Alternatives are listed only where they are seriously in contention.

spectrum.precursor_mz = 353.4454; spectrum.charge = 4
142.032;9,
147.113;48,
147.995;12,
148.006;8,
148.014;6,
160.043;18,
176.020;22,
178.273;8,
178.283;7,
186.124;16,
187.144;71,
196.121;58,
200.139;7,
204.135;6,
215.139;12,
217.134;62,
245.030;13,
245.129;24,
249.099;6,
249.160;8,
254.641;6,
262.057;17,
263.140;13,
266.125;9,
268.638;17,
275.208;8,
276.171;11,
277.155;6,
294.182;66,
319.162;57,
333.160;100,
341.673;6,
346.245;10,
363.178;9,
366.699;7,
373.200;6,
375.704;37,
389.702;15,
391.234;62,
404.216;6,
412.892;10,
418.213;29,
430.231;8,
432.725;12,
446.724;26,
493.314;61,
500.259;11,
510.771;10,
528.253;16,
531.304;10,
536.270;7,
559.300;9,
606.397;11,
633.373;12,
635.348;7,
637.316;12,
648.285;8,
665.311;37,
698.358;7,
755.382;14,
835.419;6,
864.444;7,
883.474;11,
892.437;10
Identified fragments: y1 at 147.11 | GK internal at 186.12 | y3²⁺ at 196.12 | PF-CO internal at 217.13 | PF internal at 245.13 | b2-NH3 at 249.10 | b2 at 266.13 | b4²⁺ at 268.64 | y2-H2O at 276.17 | y2-NH3 at 277.16 | y2 at 294.18 | b5²⁺ at 333.16 | b10³⁺ at 373.20 | b6²⁺ at 389.70 | y3 at 391.23 | b3-H2O at 404.22 | b7²⁺ at 418.21 | b8²⁺ at 446.72 | b9²⁺ at 510.77 | QRNE internal at 528.25 | b4 at 536.27 | b10²⁺ at 559.30 | y6 at 633.37 | a5 at 637.32 | b5-NH3 at 648.29 | b5 at 665.31 | b7 at 835.42 | a8 at 864.44 | b8 at 892.44
Best candidate: HQRNEIGGKPFK (secure, 99%)
Monoisotopic mass: 1409.7528 Da; Mass error: -0.2 ppm; Cleavages seen: 9 of 11; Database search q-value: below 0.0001; From protein: Zinc finger protein 195 (ZNF195, O14628); Residues: 400-411; Protein's organism: Homo sapiens

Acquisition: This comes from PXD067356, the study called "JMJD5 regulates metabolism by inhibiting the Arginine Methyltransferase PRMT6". The study's record names Homo sapiens and Mus musculus. Sample details: genotype: JMJD5 catalytically dead mutant. Proteins were proteolysed with trypsin. Which instrument and fragmentation? Orbitrap Fusion Lumos and HCD.